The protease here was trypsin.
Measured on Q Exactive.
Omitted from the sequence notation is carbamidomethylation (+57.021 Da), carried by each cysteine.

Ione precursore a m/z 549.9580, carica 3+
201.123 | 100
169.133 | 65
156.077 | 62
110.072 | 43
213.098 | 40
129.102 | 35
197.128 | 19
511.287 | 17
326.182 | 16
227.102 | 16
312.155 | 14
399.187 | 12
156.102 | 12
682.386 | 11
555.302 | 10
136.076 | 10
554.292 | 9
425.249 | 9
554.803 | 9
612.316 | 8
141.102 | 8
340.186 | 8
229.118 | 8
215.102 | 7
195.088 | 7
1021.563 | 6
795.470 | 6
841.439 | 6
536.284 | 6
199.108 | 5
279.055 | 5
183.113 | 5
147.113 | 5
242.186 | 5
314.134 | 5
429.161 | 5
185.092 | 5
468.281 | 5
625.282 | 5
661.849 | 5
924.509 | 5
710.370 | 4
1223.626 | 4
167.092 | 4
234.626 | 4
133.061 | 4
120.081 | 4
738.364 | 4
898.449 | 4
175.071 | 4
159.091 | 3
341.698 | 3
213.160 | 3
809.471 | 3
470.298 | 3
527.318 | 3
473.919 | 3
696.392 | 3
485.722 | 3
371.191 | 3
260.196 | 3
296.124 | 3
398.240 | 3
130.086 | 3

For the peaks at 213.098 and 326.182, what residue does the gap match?
gap=113.084; residue=leucine or isoleucine (L/I); residue mass=113.084

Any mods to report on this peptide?
No modification to report.

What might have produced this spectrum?
DIPVDSPELKEVLGH
Confidence: near certain, 99%
Next best: -

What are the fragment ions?
110.07 is immonium H, 156.08 is y1, 169.13 is internal-PV-CO, 185.09 is internal-SP, 195.09 is y2-H2O, 197.13 is internal-PV, 199.11 is internal-PE-CO, 201.12 is a2, 213.10 is y2, 213.16 is internal-VL, 215.10 is internal-VD, 227.10 is internal-PE, 229.12 is b2, 242.19 is internal-LK, 296.12 is internal-SPE-H2O, 312.16 is internal-PVD, 314.13 is internal-SPE, 326.18 is y3, 340.19 is internal-PEL, 341.70 is y6^2, 398.24 is y7^2, 399.19 is internal-PVDS, 425.25 is y4, 429.16 is internal-DSPE, 468.28 is internal-PELK, 470.30 is internal-LKEV, 473.92 is y13^3, 511.29 is y9^2, 536.28 is y5-H2O, 554.29 is y5, 554.80 is y10^2, 555.30 is y10^2+i, 612.32 is b11^2, 625.28 is internal-PVDSPE, 661.85 is b12^2, 682.39 is y6, 696.39 is internal-PELKEV, 710.37 is y13^2, 795.47 is y7, 924.51 is y8, 1021.56 is y9